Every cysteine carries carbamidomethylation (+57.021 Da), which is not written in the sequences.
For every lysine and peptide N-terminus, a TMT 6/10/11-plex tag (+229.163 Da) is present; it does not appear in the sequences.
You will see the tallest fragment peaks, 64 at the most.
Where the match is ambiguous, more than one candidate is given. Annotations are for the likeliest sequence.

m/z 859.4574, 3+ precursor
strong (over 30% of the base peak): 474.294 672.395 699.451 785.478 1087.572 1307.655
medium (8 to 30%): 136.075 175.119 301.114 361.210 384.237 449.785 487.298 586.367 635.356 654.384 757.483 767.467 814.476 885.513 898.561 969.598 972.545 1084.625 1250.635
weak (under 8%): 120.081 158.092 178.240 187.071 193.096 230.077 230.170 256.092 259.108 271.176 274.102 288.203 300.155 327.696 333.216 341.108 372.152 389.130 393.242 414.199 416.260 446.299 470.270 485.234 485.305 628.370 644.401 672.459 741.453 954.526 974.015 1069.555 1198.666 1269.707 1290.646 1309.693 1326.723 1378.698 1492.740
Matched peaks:
136.075: imm. Y
158.092: y1-17
175.119: y1
187.071: AD internal
230.077: DN internal
230.170: tag ion
256.092: DSA-18 internal
271.176: y2-17
274.102: DSA internal
288.203: y2
300.155: IAD internal
301.114: ADN internal
333.216: a1
361.210: b1
372.152: ADNA internal
389.130: DSAD internal
414.199: IADN internal
416.260: y3
446.299: a2
470.270: y4-17
474.294: b2
487.298: y4
586.367: y5
644.401: a4
654.384: b4-18
672.395: b4
699.451: y6
757.483: a5
767.467: b5-18
785.478: b5
814.476: y7
885.513: y8
898.561: b6
969.598: b7
972.545: y9
1069.555: y10-18
1084.625: b8
1087.572: y10
1198.666: b9
1250.635: y11
1269.707: b10
1307.655: y12
1309.693: b11-17
1326.723: b11
1378.698: y13
1492.740: y14
Putative peptide: MLPTIIADNAGYDSADLVAQLR
How sure: high, 99%
Next best: none
Modified residues: only the fixed ones
Elemental formula: C110[13C]4H187N28[15N]O36S
Cleavages seen: 20 of 21
Protein match: T-complex protein 1 subunit beta (CCT2, A0ABI7WXP9)
Residues: 445-466
Observed mass: 2575.350 Da

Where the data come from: Organism: Felis catus. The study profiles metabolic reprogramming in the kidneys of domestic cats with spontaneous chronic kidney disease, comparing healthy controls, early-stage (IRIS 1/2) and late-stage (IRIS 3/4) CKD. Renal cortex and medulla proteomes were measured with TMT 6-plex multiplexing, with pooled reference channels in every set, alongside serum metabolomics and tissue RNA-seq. Sample details: material: kidney medulla. Proteolysis was carried out with trypsin. Spectra from Orbitrap Fusion Lumos.